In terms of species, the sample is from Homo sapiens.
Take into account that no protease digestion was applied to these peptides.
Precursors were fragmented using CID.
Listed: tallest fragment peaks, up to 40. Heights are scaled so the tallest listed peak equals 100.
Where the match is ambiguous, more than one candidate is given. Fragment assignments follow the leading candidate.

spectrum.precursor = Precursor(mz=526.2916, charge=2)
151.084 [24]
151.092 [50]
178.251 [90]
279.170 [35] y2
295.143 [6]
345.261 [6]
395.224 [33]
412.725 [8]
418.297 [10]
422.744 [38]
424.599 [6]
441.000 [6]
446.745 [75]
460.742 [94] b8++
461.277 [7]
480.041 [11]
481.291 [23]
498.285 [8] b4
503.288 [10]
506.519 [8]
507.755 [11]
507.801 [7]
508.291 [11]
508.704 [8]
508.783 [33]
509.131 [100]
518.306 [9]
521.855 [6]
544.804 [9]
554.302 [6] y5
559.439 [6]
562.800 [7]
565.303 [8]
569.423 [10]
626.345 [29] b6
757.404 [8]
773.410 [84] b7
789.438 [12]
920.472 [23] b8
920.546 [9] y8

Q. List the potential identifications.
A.
- MPRLGAFFL - 0.99

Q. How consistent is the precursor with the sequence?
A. The m/z calculates to 526.2915, so the error is +0.2 ppm.

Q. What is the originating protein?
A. DNA replication complex GINS protein PSF3 (GINS3, Q9BRX5), residues 40 to 48.

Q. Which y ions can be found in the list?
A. y2, y5 and y8.

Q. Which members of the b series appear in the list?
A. b4, b6, b7 and b8.